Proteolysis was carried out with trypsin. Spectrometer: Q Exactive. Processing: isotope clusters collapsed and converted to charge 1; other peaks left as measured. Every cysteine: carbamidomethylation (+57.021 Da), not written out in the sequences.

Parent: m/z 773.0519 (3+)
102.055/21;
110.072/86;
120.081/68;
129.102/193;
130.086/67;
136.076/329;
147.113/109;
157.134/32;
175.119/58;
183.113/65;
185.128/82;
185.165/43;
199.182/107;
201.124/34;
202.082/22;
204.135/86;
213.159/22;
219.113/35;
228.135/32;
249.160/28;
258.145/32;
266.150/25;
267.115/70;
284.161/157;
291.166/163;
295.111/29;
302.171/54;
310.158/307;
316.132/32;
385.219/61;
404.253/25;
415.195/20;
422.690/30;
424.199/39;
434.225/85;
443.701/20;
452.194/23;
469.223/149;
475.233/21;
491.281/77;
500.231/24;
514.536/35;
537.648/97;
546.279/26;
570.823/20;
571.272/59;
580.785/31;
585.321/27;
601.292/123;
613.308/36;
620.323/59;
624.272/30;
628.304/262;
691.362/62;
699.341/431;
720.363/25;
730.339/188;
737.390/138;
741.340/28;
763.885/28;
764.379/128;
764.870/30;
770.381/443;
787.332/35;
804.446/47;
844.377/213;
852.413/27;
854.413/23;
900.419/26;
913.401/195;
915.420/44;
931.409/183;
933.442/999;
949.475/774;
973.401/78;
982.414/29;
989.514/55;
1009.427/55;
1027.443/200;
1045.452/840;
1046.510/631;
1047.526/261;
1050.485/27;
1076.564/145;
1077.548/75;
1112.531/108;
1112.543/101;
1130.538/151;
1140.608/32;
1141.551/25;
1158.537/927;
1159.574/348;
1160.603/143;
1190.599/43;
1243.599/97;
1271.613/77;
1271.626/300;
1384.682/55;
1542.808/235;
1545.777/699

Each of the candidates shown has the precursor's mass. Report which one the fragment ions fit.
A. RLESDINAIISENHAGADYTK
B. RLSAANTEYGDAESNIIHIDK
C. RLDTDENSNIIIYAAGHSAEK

Answer: C
Ion types: b and y; matched: 2 for A, 1 for B and 16 for C.

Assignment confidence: 99%
Assignments: imm(E) 102.055 | imm(H) 110.072 | y1-H2O 129.102 | y1-NH3 130.086 | imm(Y) 136.076 | y1 147.113 | internal NS 202.082 | internal NI 228.135 | y2-H2O 258.145 | b3 385.219 | b7^2 422.690 | y4 434.225 | b5 601.292 | y6 628.304 | y7 699.341 | b6 730.339 | y14^2 737.390 | y8 770.381 | b7 844.377 | b8-H2O 913.401 | y9-H2O 915.420 | b8 931.409 | y9 933.442 | b9-H2O 1027.443 | b9 1045.452 | a10 1130.538 | b10 1158.537 | b11 1271.626